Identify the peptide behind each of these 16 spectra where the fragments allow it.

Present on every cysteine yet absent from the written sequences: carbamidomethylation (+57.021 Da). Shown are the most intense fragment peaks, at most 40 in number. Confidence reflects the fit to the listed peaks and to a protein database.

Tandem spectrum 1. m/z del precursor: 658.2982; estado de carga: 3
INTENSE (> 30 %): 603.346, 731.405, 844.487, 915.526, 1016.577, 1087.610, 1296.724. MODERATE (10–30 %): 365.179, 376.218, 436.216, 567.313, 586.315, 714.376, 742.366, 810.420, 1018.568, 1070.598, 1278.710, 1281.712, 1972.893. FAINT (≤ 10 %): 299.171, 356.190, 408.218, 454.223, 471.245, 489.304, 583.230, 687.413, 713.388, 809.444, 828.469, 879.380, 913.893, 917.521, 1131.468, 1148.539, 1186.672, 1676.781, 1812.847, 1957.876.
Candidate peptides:
1. CHGDLLECADDRAELAK, probability 0.65
Annotated peaks:
- 1972.89: p
- 1148.54: y10
- 1812.85: y16
- 583.23: b5
- 687.41: y6
- 913.89: b16++

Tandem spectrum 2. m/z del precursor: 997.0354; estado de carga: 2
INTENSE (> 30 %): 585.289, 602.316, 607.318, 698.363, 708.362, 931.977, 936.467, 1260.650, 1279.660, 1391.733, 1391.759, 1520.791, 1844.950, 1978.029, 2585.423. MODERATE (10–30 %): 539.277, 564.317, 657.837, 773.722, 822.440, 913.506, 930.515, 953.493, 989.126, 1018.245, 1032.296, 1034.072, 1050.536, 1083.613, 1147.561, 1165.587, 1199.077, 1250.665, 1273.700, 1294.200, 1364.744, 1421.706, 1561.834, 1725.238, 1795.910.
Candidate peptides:
1. VEIHQTLDQTLLELNNL, probability 0.90
Mods: none | Formula: C87H145N23O30 | Error: +1.7 ppm | Explained intensity: 45% | Protein match: Isoform 2 of Tropomyosin beta chain (Tpm2, P58774-2) | Organism: Mus musculus | Specificity: one end was not made by the enzyme
Annotated peaks:
- 1260.65: b11-H2O
- 1520.79: b13
- 936.47: b8
- 602.32: y5
- 585.29: y5-NH3
- 708.36: b6
- 1391.76: b12
- 698.36: y6-NH3
- 1844.95: b16-NH3
- 607.32: b5
- 1147.56: b10-H2O
- 1165.59: b10

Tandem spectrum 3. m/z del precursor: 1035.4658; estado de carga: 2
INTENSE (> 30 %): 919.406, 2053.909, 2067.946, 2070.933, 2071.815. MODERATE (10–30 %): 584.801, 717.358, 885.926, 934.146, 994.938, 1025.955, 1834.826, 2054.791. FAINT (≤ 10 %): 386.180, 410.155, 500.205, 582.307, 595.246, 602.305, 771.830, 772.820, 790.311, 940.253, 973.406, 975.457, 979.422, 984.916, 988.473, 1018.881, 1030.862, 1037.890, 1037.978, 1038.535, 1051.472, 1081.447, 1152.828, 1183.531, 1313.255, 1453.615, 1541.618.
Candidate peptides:
1. FSPIGGTGPSSDAGWGCM(ox)LR selected as M+1, probability 0.45
2. FSPIGGTGPSSDAGW(ox)GCMLR selected as M+1, probability 0.10
Annotated peaks (top candidate):
- 1834.83: y18
- 717.36: b8
- 1025.96: p-H2O++
- 1081.45: y9
- 988.47: b11

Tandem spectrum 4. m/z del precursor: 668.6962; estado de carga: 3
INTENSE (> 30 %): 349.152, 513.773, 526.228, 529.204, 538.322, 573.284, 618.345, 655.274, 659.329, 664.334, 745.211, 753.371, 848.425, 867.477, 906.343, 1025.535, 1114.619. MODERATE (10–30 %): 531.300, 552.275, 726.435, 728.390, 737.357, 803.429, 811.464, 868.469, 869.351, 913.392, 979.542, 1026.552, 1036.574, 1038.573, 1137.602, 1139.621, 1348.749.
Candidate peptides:
1. LWNKDPLTGILYQIN(deam)SK, probability 0.75
Annotated peaks:
- 753.37: y6
- 1025.54: b9
- 867.48: b7
- 573.28: y5-NH3
- 979.54: y8
- 1036.57: y9
- 1137.60: y10
- 737.36: b6-NH3

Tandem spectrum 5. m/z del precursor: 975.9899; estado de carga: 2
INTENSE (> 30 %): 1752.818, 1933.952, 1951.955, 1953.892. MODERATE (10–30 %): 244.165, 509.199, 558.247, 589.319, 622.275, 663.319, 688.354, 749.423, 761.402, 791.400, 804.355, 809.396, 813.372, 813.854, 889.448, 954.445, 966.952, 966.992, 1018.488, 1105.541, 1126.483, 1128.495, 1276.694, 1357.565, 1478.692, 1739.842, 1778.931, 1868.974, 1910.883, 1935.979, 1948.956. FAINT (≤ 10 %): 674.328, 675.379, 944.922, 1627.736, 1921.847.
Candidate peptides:
1. VLLFSDGNSQ(deam)GATAEAIEK, probability 0.75
2. VLLFSDGN(deam)SQGATAEAIEK, probability 0.05
Annotated peaks (top candidate):
- 589.32: y5
- 761.40: y7
- 1105.54: y11
- 813.37: y16++
- 889.45: y9
- 804.36: y16-H2O++
- 966.99: p-H2O++
- 1018.49: y10
- 675.38: b6

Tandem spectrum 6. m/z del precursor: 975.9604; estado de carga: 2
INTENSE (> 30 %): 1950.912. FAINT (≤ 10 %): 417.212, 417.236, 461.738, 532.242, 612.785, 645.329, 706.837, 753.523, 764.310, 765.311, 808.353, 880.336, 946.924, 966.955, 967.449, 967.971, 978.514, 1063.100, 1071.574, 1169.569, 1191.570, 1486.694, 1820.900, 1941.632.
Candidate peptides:
1. LQQELDDLVVDLDNQR + a potassium ion in place of a proton (+37.956 Da) (site open), probability 0.40
Annotated peaks:
- 967.45: p-NH3++
- 966.96: p-H2O++
- 880.34: b7
- 417.21: y3
- 645.33: y5
- 765.31: b6
- 532.24: y4
- 1071.57: y9
- 1169.57: y10-NH3
- 1191.57: b10

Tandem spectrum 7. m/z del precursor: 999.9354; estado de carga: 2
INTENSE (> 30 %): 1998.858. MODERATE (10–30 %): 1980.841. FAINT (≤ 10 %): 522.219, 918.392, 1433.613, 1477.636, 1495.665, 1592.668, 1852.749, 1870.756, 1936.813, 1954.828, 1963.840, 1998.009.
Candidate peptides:
1. YPIEHGIITNWDDMEK, carrying a potassium ion in place of a proton (+37.956 Da) at an undetermined site, probability 0.40
Annotated peaks:
- 1998.86: p
- 1852.75: b15
- 1477.64: b12
- 1592.67: b13
- 522.22: y4
- 918.39: y15++

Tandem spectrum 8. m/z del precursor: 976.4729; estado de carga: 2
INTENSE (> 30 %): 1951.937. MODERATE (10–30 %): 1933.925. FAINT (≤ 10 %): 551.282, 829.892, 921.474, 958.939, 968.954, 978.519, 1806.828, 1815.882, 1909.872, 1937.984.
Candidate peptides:
1. HTQAVEELTEQLEQFK and a sodium ion in place of a proton (+21.982 Da), position not fixed by the fragments, probability 0.40
Annotated peaks:
- 1951.94: p
- 921.47: y7
- 551.28: y4
- 829.89: b14++

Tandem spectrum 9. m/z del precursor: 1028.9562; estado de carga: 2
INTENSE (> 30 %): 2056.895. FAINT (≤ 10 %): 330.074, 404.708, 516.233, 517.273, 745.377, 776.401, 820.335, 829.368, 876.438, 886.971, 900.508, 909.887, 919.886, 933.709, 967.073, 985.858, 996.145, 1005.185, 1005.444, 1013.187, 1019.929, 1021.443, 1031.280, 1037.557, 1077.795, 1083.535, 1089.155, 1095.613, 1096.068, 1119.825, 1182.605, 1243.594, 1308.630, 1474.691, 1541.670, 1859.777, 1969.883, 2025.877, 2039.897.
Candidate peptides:
1. SLEADLM(ox)QLQEDLAAAER and a calcium ion in place of two protons (+37.947 Da), position not fixed by the fragments, probability 0.25
Annotated peaks:
- 517.27: y5
- 1541.67: y13
- 1969.88: y17
- 516.23: b5
- 919.89: y16-H2O++
- 820.34: y14-NH3++
- 745.38: y7

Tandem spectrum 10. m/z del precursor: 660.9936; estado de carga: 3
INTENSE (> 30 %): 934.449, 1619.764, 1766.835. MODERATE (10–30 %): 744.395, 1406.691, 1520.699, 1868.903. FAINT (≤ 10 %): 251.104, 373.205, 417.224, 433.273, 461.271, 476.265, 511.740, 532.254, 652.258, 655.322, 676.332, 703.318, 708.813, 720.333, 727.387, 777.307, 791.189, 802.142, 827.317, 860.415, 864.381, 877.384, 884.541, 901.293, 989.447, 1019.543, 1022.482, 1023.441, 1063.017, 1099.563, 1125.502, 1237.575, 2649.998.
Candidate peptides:
1. LTFVDFLTYDVLDQNR with a sodium ion in place of a proton (+21.982 Da) (unlocalised), probability 0.90
Protein match: Glutathione S-transferase Mu 5 (Gstm5, P48774) | Organism: Mus musculus
Annotated peaks:
- 1766.84: y14
- 1619.76: y13
- 934.45: y15++
- 1520.70: y12
- 744.40: y6
- 461.27: b4
- 1237.58: b10
- 655.32: p-NH3+++
- 532.25: y4
- 511.74: y8++
- 417.22: y3
- 727.39: y6-NH3
- 1022.48: y8

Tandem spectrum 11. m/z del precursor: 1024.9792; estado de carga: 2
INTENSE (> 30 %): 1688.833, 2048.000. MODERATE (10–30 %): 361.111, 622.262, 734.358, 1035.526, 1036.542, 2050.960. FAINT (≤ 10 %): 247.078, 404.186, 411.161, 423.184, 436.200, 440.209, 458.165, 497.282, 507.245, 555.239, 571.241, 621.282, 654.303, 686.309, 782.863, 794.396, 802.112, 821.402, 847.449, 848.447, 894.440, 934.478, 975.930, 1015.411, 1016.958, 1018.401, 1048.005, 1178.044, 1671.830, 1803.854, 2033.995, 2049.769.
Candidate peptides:
1. NMDPLN(deam)DNVTSLLNASSDK, probability 0.50
2. NMDPLNDN(deam)VTSLLNASSDK, probability 0.45
Protein match: Myosin-11 (Myh11, O08638) | Organism: Mus musculus
Annotated peaks (top candidate):
- 1688.83: y16
- 734.36: y7
- 361.11: b3
- 1035.53: y10
- 934.48: y9
- 1803.85: y17
- 621.28: y6
- 436.20: y4
- 654.30: internal PLN(deam)DNV
- 555.24: internal PLN(deam)DN
- 571.24: b5
- 507.25: y5
- 1671.83: y16-NH3
- 458.17: b4
- 847.45: y8

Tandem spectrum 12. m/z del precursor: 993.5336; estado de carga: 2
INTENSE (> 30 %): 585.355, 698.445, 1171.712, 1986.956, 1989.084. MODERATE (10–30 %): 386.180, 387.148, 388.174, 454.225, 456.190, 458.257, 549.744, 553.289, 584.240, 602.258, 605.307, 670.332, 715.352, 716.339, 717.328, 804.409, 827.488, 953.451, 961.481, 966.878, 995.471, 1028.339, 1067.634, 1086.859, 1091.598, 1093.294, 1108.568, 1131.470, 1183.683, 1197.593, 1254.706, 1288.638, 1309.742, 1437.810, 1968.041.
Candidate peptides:
1. QFQSQLADLQQ(deam)LPDILK, probability 0.70
Annotated peaks:
- 585.36: y5
- 698.45: y6
- 827.49: y7
- 602.26: b5-NH3
- 715.35: b6-NH3
- 1254.71: y11
- 1288.64: b11
- 386.18: b3-H2O

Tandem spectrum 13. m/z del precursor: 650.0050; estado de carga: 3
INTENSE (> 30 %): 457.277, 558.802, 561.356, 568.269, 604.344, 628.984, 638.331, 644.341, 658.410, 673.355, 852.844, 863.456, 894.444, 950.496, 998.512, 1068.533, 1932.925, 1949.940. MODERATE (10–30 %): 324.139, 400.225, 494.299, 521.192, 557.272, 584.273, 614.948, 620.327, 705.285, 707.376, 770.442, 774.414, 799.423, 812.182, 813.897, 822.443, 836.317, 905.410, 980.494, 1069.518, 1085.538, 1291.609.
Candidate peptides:
1. KSQIFSTASDN(-nh3)QPTVTIK, probability 0.25
2. KSQIFSTASDNQ(-nh3)PTVTIK, probability 0.15
Annotated peaks (top candidate):
- 658.41: y6
- 604.34: b5
- 863.46: b8
- 561.36: y5
- 457.28: b4
- 1068.53: y10-NH3
- 998.51: y9
- 950.50: b9
- 644.34: p-NH3+++
- 673.36: b6-H2O
- 774.41: b7-H2O
- 1085.54: y10
- 980.49: y9-H2O

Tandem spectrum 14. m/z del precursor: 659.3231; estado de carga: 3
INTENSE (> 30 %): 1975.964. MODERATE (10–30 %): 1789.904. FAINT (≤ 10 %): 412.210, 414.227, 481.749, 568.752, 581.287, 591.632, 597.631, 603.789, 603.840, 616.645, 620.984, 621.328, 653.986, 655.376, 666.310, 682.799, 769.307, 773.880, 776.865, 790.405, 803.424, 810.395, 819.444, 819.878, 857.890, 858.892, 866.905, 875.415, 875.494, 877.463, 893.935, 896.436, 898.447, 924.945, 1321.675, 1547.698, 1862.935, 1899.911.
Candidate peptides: no peptide assigned

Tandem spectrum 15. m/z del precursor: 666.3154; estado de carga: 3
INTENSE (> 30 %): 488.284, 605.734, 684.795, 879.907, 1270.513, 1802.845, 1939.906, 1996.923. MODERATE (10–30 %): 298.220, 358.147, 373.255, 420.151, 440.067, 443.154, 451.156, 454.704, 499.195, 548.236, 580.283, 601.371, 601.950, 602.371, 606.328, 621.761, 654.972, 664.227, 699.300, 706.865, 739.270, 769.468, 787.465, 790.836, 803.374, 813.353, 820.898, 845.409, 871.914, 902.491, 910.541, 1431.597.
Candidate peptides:
1. GHYTEGAELVDSVLDVVR, carrying a potassium ion in place of a proton (+37.956 Da) at an undetermined site, probability 0.40
Annotated peaks:
- 1802.85: y16
- 1996.92: p
- 605.73: b11++
- 488.28: y4
- 1939.91: y17
- 902.49: y8
- 358.15: b3
- 601.37: y5
- 787.47: y7
- 548.24: b10++
- 373.26: y3
- 769.47: y7-H2O

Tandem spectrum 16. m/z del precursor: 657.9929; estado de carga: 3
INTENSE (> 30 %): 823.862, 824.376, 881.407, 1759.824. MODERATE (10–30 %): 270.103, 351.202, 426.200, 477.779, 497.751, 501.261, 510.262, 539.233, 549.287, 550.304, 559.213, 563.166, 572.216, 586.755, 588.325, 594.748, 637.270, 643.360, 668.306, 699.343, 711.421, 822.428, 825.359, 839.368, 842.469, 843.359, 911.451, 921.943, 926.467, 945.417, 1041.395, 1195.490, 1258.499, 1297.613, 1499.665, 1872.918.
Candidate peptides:
1. VLLFSDGNSQGATAEAIEK with a sodium ion in place of a proton (+21.982 Da); the site is not settled, probability 0.40
Annotated peaks:
- 1759.82: y17
- 823.86: y16++
- 1499.67: y15
- 1297.61: y13
- 1872.92: y18
- 911.45: y9

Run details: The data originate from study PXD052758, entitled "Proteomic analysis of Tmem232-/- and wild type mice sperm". Sample from Mus musculus. Proteins were proteolysed with trypsin. Instrument: timsTOF Pro. Note that fragments of known charge are reported as if singly charged.